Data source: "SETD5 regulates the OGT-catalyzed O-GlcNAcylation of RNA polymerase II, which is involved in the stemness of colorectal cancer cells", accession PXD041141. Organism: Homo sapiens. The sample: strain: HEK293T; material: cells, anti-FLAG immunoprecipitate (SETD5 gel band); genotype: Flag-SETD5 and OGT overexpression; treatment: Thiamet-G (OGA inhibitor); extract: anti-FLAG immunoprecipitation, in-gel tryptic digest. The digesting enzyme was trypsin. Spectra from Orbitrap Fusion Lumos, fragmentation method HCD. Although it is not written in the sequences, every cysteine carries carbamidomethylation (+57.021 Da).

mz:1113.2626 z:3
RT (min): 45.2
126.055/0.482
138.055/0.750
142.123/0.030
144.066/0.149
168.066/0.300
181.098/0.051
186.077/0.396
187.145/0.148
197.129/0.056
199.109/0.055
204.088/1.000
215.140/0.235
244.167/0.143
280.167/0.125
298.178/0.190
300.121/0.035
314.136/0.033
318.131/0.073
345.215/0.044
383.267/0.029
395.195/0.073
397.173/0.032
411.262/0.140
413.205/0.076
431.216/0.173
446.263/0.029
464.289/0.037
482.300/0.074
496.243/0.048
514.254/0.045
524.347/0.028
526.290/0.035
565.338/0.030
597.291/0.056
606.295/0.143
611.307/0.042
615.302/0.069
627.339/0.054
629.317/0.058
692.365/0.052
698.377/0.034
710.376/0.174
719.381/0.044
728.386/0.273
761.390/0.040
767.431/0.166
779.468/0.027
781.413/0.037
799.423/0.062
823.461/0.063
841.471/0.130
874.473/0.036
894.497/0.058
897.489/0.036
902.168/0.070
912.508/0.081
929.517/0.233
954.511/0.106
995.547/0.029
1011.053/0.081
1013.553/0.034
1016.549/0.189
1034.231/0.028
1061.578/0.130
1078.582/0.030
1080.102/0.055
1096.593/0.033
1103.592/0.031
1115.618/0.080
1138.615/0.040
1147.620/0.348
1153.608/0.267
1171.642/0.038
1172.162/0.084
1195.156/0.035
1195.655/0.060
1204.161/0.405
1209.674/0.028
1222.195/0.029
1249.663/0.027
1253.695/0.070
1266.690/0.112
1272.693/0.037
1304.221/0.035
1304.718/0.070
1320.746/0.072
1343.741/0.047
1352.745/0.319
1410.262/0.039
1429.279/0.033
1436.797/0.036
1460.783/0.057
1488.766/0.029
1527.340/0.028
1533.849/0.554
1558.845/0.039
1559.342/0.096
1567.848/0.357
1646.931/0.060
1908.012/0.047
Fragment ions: 138.055 HexNAc fragment; 144.066 HexNAc fragment; 168.066 HexNAc-2H2O; 181.098 int PT-H2O; 186.077 HexNAc-H2O; 187.145 a2; 197.129 b2-H2O; 199.109 int PT; 204.088 HexNAc; 215.140 b2; 244.167 y2; 298.178 b3-H2O; 300.121 int TTD-H2O; 314.136 int TDP; 318.131 int TTD; 345.215 y3; 411.262 int PTVL; 413.205 b4-H2O; 431.216 b4; 446.263 y4; 482.300 int PTVLA; 606.295 y5; 611.307 b6-H2O; 629.317 b6; 710.376 b7-H2O; 719.381 y6; 728.386 b7; 767.431 y14(2+); 823.461 b8-H2O; 841.471 b8; 894.497 b9-H2O; 897.489 y16(2+); 912.508 b9; 929.517 y8; 954.511 y17(2+); 995.547 b10-H2O; 1011.053 y18(2+); 1013.553 b10; 1016.549 y9; 1061.578 y19(2+); 1096.593 b11-H2O; 1103.592 b21(2+); 1115.618 y21-CH4SO(2+); 1138.615 y21-H2O(2+); 1147.620 y21(2+); 1153.608 y10; 1172.162 y22-CH4SO(2+); 1195.156 y22-H2O(2+); 1195.655 y22-NH3(2+); 1204.161 y22(2+); 1209.674 b12-H2O; 1249.663 y11-NH3; 1253.695 y23(2+); 1266.690 y11; 1304.221 y24(2+); 1304.718 y24(2+) 13C; 1320.746 y25-CH4SO(2+); 1343.741 y25-H2O(2+); 1352.745 y25(2+); 1410.262 y26(2+); 1436.797 y13; 1460.783 y27(2+); 1488.766 b14; 1533.849 y14; 1567.848 Y0(2+); 1646.931 y15; 1908.012 y17
Candidate: ITTDPTVLATTLNM(ox)LPGLIHSPLICTTPK and O-linked sugar of composition HexNAc1 (+203.079 Da), position not fixed by the fragments (confidence 0.90)
Neutral mass: 3336.766 Da